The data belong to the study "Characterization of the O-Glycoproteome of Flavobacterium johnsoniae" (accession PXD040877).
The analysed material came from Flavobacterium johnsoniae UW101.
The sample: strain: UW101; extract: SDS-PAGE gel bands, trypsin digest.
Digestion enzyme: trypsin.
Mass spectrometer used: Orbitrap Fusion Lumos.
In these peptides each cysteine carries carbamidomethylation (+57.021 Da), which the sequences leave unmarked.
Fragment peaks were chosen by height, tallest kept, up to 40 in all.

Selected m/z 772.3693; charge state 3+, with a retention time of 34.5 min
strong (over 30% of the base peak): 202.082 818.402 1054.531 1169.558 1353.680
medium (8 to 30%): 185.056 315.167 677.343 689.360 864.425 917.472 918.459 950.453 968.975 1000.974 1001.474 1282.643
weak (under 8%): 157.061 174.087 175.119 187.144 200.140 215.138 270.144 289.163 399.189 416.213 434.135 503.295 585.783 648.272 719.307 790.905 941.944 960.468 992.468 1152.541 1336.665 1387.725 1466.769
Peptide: SNITGDM[+15.9949]NIAIDHVEGELTNR - 0.99
Elemental formula: C94H155N29O37S
Theoretical neutral mass: 2314.0859 Da
Precursor mass error: +0.1 ppm
Share of listed intensity explained: 89%
From protein: T9SS type A sorting domain-containing protein (Fjoh_3108, A5FF99)
Residues: 131-151
Species: Flavobacterium johnsoniae
Measured neutral mass: 2314.086 Da
Fragment annotation: {"b2": 202.082, "y12": 1353.680, "y10": 1169.558, "y7": 818.402, "y9": 1054.531, "y11": 1282.643, "y8": 917.472, "y6": 689.360, "y18(2+) iso1": 1001.474, "y18-CH4SO(2+)": 968.975, "y12(2+)": 677.343, "y17(2+)": 950.453, "y18(2+)": 1000.974, "b3": 315.167, "b2-NH3": 185.056, "y15(2+)": 864.425, "a2": 174.087, "b4-NH3": 399.189, "y14(2+)": 790.905, "b4": 416.213, "int IT": 215.138, "y13": 1466.769, "y17-NH3(2+)": 941.944, "y4": 503.295, "y2": 289.163, "y18-NH3(2+)": 992.468, "int GDM[+15.9949]N": 434.135, "y1": 175.119, "y10-NH3": 1152.541, "int IT-CO": 187.144}